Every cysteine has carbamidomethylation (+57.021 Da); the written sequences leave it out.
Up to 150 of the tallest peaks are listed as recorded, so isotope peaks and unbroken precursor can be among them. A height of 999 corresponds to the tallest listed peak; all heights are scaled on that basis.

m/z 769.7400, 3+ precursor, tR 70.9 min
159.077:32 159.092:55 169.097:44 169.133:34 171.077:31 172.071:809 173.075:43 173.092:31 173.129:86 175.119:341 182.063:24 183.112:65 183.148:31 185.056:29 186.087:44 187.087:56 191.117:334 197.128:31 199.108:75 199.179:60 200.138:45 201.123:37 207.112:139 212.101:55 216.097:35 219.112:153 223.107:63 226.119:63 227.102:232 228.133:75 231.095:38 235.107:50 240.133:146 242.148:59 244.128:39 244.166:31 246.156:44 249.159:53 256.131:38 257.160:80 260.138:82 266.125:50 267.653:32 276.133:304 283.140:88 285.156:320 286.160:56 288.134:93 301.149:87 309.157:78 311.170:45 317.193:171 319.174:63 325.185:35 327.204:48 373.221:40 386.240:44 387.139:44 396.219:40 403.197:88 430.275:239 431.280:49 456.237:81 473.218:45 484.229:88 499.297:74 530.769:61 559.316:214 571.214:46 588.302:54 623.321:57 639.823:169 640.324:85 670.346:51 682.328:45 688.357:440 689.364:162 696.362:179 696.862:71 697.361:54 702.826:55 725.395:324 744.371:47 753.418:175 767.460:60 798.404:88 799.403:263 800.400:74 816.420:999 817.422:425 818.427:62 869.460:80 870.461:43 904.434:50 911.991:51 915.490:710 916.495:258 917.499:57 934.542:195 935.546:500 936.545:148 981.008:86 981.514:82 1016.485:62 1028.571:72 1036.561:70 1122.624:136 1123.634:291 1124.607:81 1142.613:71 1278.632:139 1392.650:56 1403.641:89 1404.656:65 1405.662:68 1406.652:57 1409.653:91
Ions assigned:
- 175.119: y(1) +R
- 246.156: y(2) +A
- 317.193: y(3) +A
- 430.275: y(4) +L
- 559.316: y(5) +E
- 688.357: y(6) +E
- 816.420: y(7) +Q
- 915.490: y(8) +V
- 1028.571: y(9) +L
- 1142.613: y(10) +N
- 911.991: y(16)++
- 219.112: b(2) +FA
- 276.133: b(3) +G
- 484.229: b(5) +AH
- 753.418: b(7) +LR
- 1278.632: b(12)
- 639.823: b(12)++
- 696.362: b(13)++ +L
- 670.346: y(6)-H2O
- 798.404: y(7)-H2O
- 1124.607: y(10)-H2O
- 191.117: a(2)
- 456.237: a(5)
- 186.087: int(GQ)
- 199.108: int(PE-CO)
- 200.138: int(NL-CO)
- 227.102: int(PE)
- 228.133: int(NL)
- 266.125: int(GAH)
- 327.204: int(NLV)
- 431.280: y(4) 13C
- 640.324: b(12)++ 13C
- 689.364: y(6) 13C
- 696.862: b(13)++ 13C
- 697.361: b(13)++ 13C2
- 799.403: y(7)-H2O 13C
- 800.400: y(7)-H2O 13C2
- 817.422: y(7) 13C
- 818.427: y(7) 13C2
- 916.495: y(8) 13C
- 917.499: y(8) 13C2
First choice: FAGAHLRPEGQNLVQEELAAR picked at isotope +1, probability 90%
Modified residues: none
Explained intensity: 52%
Bonds covered: 14 of 20
Protein match: tRNA-dihydrouridine(47) synthase [NAD(P)(+)]-like (DUS3L, Q96G46)
Residues whose order the peaks leave open: F1-A2, A4-H5, L6-R7, P8-Q11

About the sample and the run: The sample analysed here came from Homo sapiens. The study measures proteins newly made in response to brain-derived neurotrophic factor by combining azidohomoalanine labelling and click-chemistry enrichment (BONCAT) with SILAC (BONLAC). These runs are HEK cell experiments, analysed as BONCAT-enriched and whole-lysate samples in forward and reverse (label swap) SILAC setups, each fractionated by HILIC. The digestion used trypsin. Fragmentation method: HCD.